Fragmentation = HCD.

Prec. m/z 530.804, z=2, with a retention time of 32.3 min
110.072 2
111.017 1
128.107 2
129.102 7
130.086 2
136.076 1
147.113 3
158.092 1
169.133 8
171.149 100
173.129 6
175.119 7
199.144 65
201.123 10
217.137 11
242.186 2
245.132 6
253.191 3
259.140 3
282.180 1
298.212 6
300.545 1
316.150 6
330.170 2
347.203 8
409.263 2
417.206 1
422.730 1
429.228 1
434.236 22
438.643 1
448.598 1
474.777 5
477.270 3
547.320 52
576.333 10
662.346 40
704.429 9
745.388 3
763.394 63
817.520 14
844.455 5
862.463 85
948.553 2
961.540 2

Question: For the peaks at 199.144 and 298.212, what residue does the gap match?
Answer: Gap: 99.068 | Match: valine (V) | Residue mass: 99.068

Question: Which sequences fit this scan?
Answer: VVVTDLSATR (prob. 99%)

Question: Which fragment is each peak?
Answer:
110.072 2 unknown
111.017 1 unknown
128.107 2 unknown
129.102 7 unknown
130.086 2 unknown
136.076 1 unknown
147.113 3 unknown
158.092 1 y1-NH3
169.133 8 unknown
171.149 100 a2
173.129 6 internal VT-CO
175.119 7 y1
199.144 65 b2
201.123 10 internal VT
217.137 11 unknown
242.186 2 unknown
245.132 6 unknown
253.191 3 unknown
259.140 3 y2-NH3
282.180 1 unknown
298.212 6 b3
300.545 1 unknown
316.150 6 internal VTD
330.170 2 unknown
347.203 8 y3
409.263 2 unknown
417.206 1 y4-NH3
422.730 1 y8-H2O++
429.228 1 unknown
434.236 22 y4
438.643 1 unknown
448.598 1 unknown
474.777 5 unknown
477.270 3 unknown
547.320 52 y5
576.333 10 unknown
662.346 40 y6
704.429 9 unknown
745.388 3 y7-H2O
763.394 63 y7
817.520 14 unknown
844.455 5 y8-H2O
862.463 85 y8
948.553 2 unknown
961.540 2 y9

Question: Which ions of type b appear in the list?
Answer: b2 and b3.

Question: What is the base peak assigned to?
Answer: The ion a2 accounts for m/z 171.149: the first 2 residues (VV), charge 1+, minus CO.

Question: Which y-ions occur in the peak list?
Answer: y1, y3, y4, y5, y6, y7, y8 and y9.

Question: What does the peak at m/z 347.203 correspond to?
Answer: That peak, m/z 347.203, is y3: the last 3 residues (ATR), charge 1+.